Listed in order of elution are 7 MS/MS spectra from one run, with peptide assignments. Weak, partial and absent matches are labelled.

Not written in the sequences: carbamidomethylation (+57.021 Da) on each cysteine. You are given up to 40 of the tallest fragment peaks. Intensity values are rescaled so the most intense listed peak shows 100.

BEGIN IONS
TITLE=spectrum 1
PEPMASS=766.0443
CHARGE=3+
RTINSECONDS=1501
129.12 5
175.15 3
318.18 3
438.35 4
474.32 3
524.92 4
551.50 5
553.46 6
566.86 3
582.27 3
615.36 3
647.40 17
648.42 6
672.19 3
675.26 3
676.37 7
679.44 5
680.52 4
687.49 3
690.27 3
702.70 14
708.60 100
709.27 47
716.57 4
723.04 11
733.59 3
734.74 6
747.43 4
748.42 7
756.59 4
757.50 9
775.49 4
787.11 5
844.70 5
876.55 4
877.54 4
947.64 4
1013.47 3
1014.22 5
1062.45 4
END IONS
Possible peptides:
- ATPPLQDGAPTNGGAATKPSCGAR as its M+1 isotope (confidence 0.90)
Modified residues: only the fixed ones; Monoisotopic mass: 2294.1073 Da; Share of listed intensity explained: 55%
Matched peaks: 175.15 (y1); 474.32 (y9²⁺); 566.86 (y12²⁺); 647.40 (y6); 648.42 (y6 M+1); 702.70 (y22-H2O³⁺); 708.60 (y22³⁺); 723.04 (y15²⁺); 757.50 (y7-H2O); 775.49 (y7); 787.11 (y17²⁺); 844.70 (y18²⁺); 876.55 (y8); 947.64 (y9)

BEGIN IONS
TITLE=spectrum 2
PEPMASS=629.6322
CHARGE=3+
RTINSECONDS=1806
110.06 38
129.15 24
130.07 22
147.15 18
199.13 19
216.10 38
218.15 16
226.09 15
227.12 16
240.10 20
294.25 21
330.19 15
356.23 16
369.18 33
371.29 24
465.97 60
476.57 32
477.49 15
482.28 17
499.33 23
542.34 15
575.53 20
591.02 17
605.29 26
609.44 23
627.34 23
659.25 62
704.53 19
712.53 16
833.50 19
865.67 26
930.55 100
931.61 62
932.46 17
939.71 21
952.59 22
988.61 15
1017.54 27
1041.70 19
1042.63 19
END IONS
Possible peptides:
- QQELQNQSPEEVEEAK as its M+1 isotope (confidence 0.99)
Modified residues: none; Monoisotopic mass: 1884.8701 Da; Share of listed intensity explained: 56%
Matched peaks: 110.06 (y2²⁺); 129.15 (y1-H2O or b2²⁺); 147.15 (y1); 218.15 (y2); 240.10 (b2-NH3); 330.19 (y3-NH3); 369.18 (b3-NH3); 465.97 (y8²⁺); 476.57 (y4); 482.28 (b4-NH3); 499.33 (b4); 575.53 (y5); 609.44 (b5-H2O); 627.34 (b5); 704.53 (y6); 833.50 (y7); 930.55 (y8); 931.61 (y8 M+1); 1017.54 (y9)

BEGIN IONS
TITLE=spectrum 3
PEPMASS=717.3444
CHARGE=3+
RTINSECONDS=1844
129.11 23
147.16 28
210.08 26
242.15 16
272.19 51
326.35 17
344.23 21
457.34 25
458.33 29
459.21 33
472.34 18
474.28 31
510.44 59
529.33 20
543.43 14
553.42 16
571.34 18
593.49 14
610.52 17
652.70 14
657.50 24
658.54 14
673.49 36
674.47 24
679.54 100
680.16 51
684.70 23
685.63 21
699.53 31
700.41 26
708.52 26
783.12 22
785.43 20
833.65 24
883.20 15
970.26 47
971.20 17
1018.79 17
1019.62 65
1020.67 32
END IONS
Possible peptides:
- LPGSETSEESLPHQQGAEPR as its M+1 isotope (confidence 0.99)
Modified residues: none; Monoisotopic mass: 2148.0083 Da; Share of listed intensity explained: 46%
Matched peaks: 272.19 (y2); 472.34 (y4); 510.44 (y9²⁺); 529.33 (y5); 610.52 (y11²⁺); 657.50 (y6); 679.54 (y19³⁺); 783.12 (y14²⁺); 785.43 (y7); 833.65 (y15²⁺); 970.26 (y18²⁺); 1018.79 (y19²⁺); 1019.62 (y9); 1020.67 (y9 M+1)

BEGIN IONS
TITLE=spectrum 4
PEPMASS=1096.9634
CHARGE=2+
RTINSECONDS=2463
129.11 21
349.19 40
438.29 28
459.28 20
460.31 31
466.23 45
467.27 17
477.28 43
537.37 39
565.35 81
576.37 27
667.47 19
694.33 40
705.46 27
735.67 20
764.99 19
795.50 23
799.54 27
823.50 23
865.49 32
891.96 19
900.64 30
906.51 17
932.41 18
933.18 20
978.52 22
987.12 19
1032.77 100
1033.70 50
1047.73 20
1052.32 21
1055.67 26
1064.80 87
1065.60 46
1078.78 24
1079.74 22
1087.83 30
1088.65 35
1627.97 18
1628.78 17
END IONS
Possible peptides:
- GVGDHVEEM[+15.9949]DELCEVQSDK as its M+1 isotope (confidence 0.99)
Modified residues: oxidation on M9; Monoisotopic mass: 2190.9045 Da; Share of listed intensity explained: 48%
Matched peaks: 129.11 (a2 or y1-H2O); 349.19 (y3); 438.29 (a5); 459.28 (y4-H2O); 460.31 (y4-NH3); 466.23 (b5); 467.27 (b5 M+1); 477.28 (y4); 537.37 (a6); 565.35 (b6); 576.37 (y5); 694.33 (b7); 705.46 (y6); 795.50 (a8); 823.50 (b8); 865.49 (y7); 932.41 (y15²⁺); 978.52 (y8); 1087.83 (precursor-H2O²⁺)

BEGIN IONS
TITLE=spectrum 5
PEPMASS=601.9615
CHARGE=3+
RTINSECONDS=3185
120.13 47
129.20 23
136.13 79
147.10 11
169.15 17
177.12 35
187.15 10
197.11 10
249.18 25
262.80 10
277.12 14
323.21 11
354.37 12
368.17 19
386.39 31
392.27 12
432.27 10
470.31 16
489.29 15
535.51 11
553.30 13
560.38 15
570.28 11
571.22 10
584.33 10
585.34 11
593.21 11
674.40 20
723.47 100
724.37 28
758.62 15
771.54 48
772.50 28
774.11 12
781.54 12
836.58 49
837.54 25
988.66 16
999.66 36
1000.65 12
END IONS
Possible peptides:
- QLQTVFEDAPANAENR as its M+1 isotope (confidence 0.85)
- another sequence or form (confidence 0.15)
Modified residues: none; Monoisotopic mass: 1801.8595 Da; Share of listed intensity explained: 28%
Matched peaks: 120.13 (imm. F); 386.39 (y7²⁺); 470.31 (y9-H2O²⁺); 489.29 (y4); 553.30 (b5-NH3); 570.28 (b5); 585.34 (y5-H2O); 674.40 (y6); 771.54 (y7); 772.50 (y7 M+1); 781.54 (y14²⁺)

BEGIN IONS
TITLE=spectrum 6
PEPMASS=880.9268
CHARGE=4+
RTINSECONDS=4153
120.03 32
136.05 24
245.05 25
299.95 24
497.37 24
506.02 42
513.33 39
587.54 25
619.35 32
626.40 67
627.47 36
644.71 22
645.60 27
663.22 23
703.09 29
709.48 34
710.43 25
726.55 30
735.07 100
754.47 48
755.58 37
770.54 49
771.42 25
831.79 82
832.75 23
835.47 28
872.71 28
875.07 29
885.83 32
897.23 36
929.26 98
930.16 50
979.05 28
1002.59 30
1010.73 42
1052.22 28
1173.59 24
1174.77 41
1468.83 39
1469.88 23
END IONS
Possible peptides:
- LRQDIQQQYDEFVSTEAPLQQSM[+15.9949]QHELNK as its M+1 isotope (confidence 0.70)
- LRQDIQQQYDEFVSTEAPLQQSM[+15.9949]QHELN[+0.9840]K (confidence 0.10)
- another sequence or form (confidence 0.20)
Deamidation and a 13C precursor both add about 1 Da.
Matched peaks under the best match: 120.03 (imm. F); 136.05 (imm. Y); 506.02 (b8²⁺); 513.33 (b4); 587.54 (b9²⁺); 626.40 (b5); 627.47 (b5 M+1); 644.71 (b10²⁺); 709.48 (b11²⁺); 735.07 (y12²⁺); 754.47 (b6); 770.54 (y13²⁺); 885.83 (y15²⁺); 929.26 (y16²⁺); 1002.59 (y8); 1010.73 (b8); 1052.22 (y18²⁺); 1173.59 (b9); 1468.83 (y12); 1469.88 (y12 M+1)

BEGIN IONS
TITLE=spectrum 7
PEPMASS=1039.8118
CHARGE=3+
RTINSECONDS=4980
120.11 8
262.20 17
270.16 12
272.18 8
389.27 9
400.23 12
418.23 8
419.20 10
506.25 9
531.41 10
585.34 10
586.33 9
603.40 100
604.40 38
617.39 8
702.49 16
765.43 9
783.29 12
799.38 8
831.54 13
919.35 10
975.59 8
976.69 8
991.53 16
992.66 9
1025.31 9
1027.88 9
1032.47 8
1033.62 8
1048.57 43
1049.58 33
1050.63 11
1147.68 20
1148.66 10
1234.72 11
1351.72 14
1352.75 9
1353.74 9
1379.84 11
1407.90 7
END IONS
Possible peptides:
- TCVGLPHPLGDFGPDFGDSVGCEVPSQGSK as its M+1 isotope (confidence 0.99)
Modified residues: only the fixed ones; Monoisotopic mass: 3115.4015 Da; Share of listed intensity explained: 74%
Matched peaks: 120.11 (imm. F); 262.20 (b2); 400.23 (b4-H2O); 418.23 (b4); 419.20 (y4); 506.25 (y5); 531.41 (b5); 585.34 (y6-H2O); 603.40 (y6); 604.40 (y6 M+1); 702.49 (y7); 765.43 (b7); 831.54 (y8); 975.59 (b9); 991.53 (y9); 992.66 (y9 M+1); 1032.47 (b10); 1033.62 (precursor-H2O³⁺); 1048.57 (y10); 1049.58 (y10 M+1); 1147.68 (y11 or b11); 1234.72 (y12); 1351.72 (b13); 1352.75 (b13 M+1)

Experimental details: The biological material was derived from Toxoplasma gondii. Protein digestion was performed with trypsin. Instrument for these spectra: Orbitrap Eclipse. Low-resolution MS/MS; allow 0.5 m/z on fragment masses.